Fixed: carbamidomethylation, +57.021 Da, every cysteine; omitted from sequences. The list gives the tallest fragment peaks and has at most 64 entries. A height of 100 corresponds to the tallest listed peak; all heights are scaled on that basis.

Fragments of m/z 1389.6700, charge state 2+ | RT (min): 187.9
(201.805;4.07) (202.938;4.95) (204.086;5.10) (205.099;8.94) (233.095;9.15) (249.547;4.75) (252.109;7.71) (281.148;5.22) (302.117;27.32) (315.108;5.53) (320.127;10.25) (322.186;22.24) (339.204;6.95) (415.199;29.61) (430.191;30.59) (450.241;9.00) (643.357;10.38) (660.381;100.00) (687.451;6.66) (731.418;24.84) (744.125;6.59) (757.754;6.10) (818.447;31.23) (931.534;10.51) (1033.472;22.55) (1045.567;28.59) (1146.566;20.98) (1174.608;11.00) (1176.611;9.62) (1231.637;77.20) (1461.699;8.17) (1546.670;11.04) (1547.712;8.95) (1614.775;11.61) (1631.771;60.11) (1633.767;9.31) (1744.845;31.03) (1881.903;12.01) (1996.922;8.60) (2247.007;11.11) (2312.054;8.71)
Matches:
1. TMSIVSYNHLGNNDGENLSAPLQFR picked at isotope +1 (prob. 0.90)
Share of listed intensity explained: 78%
Bonds covered: 14 of 24
Organism: Homo sapiens
Precursor neutral mass: 2777.325 Da (M+1 peak)
What each peak is:
ion	m/z
a(2)+	205.099
b(2)+	233.095
int NH	252.109
b(3)-H2O+	302.117
b(3)+	320.127
y(2)+	322.186
b(4)-H2O+	415.199
y(3)+	450.241
y(5)-NH3+	643.357
y(5)+	660.381
y(6)+	731.418
y(7)+	818.447
y(8)+	931.534
b(9)+	1033.472
y(9)+	1045.567
b(10)+	1146.566
y(10)+	1174.608
y(11)+	1231.637
b(14)+	1546.670
y(15)+	1631.771
y(16)+	1744.845
y(17)+	1881.903

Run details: The biological source of the sample is Homo sapiens. The proteins were cleaved with trypsin. Fragmentation technique: HCD.